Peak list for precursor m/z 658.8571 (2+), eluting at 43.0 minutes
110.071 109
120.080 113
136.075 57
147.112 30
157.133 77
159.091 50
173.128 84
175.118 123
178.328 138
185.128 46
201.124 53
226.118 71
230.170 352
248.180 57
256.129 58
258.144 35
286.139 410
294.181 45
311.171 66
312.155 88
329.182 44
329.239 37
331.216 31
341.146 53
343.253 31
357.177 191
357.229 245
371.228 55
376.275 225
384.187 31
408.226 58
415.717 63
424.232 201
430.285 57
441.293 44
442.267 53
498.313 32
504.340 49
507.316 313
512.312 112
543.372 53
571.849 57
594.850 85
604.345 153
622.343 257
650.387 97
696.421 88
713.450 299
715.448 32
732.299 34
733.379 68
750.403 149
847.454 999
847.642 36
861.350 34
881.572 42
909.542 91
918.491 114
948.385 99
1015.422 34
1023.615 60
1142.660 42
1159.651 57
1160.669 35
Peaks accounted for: [(157.133, "internal LA-CO"), (185.128, "internal LA"), (226.118, "internal PQ"), (230.170, "whole tag"), (258.144, "a3+"), (286.139, "b3+"), (341.146, "internal PQD"), (357.177, "internal GDLA"), (376.275, "y1+"), (415.717, "y5-NH3++"), (424.232, "y5++"), (507.316, "y2+"), (622.343, "y3+"), (733.379, "y4-NH3+"), (750.403, "y4+"), (847.454, "y5+"), (918.491, "y6+")]
Interpretation: IGDLAPQDMK(+229.16) (prob. 0.99)
PTMs: a TMT 6/10/11-plex tag on K10
Chemical formula: C54[13C]4H98N13[15N]O18S
Precursor error: -0.9 ppm
Intensity explained: 52%
Bonds covered: 7 of 9
Source protein: Rho GTPase-activating protein 18 (ARHGAP18, Q8N392)
Protein positions: 276-285
Stretches of unproven order: I1-D3

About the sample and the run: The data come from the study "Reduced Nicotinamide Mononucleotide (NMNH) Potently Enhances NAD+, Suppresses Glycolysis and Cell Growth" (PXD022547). Sample origin: Homo sapiens. The sample: material: cultured cells. The proteins had been digested by trypsin. Fragmentation was carried out by HCD, with Orbitrap Fusion Lumos as the instrument.